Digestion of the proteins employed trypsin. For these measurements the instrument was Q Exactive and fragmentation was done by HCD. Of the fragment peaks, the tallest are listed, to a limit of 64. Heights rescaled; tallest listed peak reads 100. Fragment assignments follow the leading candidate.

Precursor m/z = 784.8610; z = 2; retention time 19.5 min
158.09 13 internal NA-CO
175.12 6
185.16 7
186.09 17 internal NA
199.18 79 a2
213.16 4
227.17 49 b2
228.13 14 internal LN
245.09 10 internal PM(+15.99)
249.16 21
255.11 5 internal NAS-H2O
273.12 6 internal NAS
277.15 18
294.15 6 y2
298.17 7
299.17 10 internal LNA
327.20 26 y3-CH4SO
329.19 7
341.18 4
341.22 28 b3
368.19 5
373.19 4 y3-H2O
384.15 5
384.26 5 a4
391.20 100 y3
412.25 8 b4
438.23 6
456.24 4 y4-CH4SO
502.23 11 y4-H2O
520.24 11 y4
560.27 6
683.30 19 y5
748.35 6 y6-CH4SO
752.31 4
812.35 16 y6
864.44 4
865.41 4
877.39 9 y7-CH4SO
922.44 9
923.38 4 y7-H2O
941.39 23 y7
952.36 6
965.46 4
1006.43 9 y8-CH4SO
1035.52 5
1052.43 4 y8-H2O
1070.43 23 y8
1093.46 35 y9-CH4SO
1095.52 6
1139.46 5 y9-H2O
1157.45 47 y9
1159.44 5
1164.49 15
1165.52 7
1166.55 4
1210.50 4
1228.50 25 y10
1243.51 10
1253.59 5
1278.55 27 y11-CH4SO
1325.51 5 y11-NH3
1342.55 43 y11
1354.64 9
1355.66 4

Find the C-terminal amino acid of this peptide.
K (lysine).

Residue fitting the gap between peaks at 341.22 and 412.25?
A residue mass of 71.04, that of alanine (A), matches the observed gap of 71.03.

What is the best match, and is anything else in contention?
{"LLNASEEEYEPM(+15.99)K": "near certain, 99%"}